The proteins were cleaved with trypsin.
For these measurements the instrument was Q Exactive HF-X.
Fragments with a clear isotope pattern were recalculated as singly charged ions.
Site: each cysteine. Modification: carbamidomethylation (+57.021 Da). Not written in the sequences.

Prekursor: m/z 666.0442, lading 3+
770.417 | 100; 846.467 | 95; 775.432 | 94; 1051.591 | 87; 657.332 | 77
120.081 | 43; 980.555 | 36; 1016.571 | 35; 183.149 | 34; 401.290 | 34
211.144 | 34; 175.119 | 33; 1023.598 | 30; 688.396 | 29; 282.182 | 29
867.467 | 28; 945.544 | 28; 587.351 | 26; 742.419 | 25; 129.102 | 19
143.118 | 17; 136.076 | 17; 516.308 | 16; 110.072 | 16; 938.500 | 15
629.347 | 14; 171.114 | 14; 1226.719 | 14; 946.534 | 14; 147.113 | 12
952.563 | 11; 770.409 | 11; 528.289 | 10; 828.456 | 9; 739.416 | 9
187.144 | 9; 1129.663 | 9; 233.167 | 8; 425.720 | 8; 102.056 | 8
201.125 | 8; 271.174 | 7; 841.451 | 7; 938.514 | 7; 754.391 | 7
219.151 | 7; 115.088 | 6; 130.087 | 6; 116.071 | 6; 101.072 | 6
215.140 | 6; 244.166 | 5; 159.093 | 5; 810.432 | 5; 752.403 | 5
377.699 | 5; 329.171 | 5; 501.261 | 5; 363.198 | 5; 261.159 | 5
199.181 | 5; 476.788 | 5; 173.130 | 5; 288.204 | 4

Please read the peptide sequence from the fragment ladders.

Precursor record: m/z 666.0442 | charge 3+ | neutral mass 1995.111 Da.

y series, read from the C-terminus, starting from water plus a proton (19.018):
y1 175.119: +156.101 = R
y2 288.204: +113.085 = L/I
y3 401.290: +113.086 = L/I
y4 516.308: +115.018 = D
y5 587.351: +71.043 = A
y6 688.396: +101.045 = T
y7 775.432: +87.036 = S
y8 846.467: +71.035 = A
y9 945.544: +99.077 = V
y10 1016.571: +71.027 = A
y11 1129.663: +113.092 = L/I
y12 1226.719: +97.056 = P
Final y -> MH+: 769.40 = an unread stretch

The b series goes from the N-terminus, and its starting value is a proton (1.007):
b(n) 528.289: +527.282 = an unread stretch
b(n) 657.332: +129.043 = E
b(n) 770.417: +113.085 = L/I
b(n) 867.467: +97.050 = P
b(n) 980.555: +113.088 = L/I
b(n) 1051.591: +71.036 = A

These singly charged ions give only part of the sequence: {527.282}ELPLAVASTADLLR. Any L could be I.

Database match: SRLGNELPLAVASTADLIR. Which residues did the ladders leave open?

- SRLGN: calculated 527.282, observed 527.282
The whole peptide comes to 1995.111 Da, against 1995.111 measured.

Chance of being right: 99%
Fragment matches:
ion	m/z
imm E	102.056
internal-LG-CO	143.118
internal-LG	171.114
y1	175.119
internal-LP-CO	183.149
internal-LP	211.144
y2-NH3	271.174
internal-PLA	282.182
y2	288.204
b6²⁺	329.171
y3	401.290
b8-NH3²⁺	425.720
y4	516.308
b5	528.289
y5	587.351
b6	657.332
y6	688.396
a7	742.419
b7-H2O	752.403
b7	770.417
y7	775.432
y8-H2O	828.456
y8	846.467
b8	867.467
y9	945.544
y18-NH3²⁺	946.534
a9	952.563
b9	980.555
y10	1016.571
a10	1023.598
b10	1051.591
y11	1129.663
y12	1226.719